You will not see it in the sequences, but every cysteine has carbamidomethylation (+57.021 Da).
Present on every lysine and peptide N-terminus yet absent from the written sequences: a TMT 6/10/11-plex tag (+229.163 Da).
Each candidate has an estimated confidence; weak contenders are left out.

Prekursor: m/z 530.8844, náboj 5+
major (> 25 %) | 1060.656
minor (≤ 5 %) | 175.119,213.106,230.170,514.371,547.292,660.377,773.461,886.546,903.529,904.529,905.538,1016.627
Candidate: DGASCAELVSFKHPHVANPR
Estimated probability: 0.60
Runners-up: MPAKEVTINVTDSIQQM[Oxidation]DR, probability 0.15; other, probability 0.25
The fragments do not clearly separate these candidates.
Precursor neutral mass: 2649.386 Da
Assignments (top candidate):
175.119 → y1
230.170 → intact tag

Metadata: The biological material was derived from Homo sapiens. Sample conditions: material: esophageal biopsy; multiplexed: Barrett's esophagus, paired adjacent normal and non-Barrett's control biopsies. Peptides were generated by digestion with trypsin. Mass spectrometer: Q Exactive HF-X. The peak lists were processed by MaxQuant, which moves fragments of known charge to their 1+ m/z.